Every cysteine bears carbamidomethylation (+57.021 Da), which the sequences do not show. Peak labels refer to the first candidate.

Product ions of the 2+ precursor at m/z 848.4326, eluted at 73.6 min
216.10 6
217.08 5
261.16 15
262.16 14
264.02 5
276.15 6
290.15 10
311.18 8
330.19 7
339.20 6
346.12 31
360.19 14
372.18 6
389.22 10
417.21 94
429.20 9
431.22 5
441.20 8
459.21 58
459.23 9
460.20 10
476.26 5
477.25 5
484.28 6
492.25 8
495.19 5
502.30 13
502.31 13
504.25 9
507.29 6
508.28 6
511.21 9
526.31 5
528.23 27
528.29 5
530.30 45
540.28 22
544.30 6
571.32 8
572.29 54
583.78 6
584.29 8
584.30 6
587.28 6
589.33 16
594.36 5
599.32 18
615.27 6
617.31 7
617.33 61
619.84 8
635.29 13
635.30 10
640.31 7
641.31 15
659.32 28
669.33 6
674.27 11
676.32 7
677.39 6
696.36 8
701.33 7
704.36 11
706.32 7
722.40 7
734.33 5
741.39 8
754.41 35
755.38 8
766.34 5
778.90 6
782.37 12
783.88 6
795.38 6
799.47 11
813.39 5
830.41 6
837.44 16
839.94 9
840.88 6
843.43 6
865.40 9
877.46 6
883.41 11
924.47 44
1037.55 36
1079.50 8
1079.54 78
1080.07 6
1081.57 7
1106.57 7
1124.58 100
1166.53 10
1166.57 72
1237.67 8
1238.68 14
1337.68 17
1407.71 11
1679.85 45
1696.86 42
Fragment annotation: 722.40 is y6, 837.44 is y7, 924.47 is y8, 1037.55 is y9, 1124.58 is y10, 1237.67 is y11, 217.08 is b2, 346.12 is b3, 459.21 is b4, 572.29 is b5, 659.32 is b6, 1106.57 is y10-H2O, 441.20 is b4-H2O, 641.31 is b6-H2O, 431.22 is a4, 544.30 is a5
Leading candidate: SEELISISDETFVVK
Confidence: firm, 99%
Also possible: none
Theoretical neutral mass: 1694.8614 Da
Observed mass: 1694.851 Da
Termini: one end was not made by the enzyme
Residues the ladder does not order: S1-E2, E10-K15

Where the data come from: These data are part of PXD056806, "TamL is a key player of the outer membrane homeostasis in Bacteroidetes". Material from Flavobacterium johnsoniae was analysed. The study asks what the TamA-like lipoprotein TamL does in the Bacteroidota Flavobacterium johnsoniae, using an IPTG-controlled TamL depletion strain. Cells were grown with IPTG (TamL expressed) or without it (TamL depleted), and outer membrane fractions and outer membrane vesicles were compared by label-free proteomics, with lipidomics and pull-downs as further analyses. Conditions of this sample: medium: CYE medium. The proteins were cleaved with trypsin. Mass spectrometer: timsTOF Pro.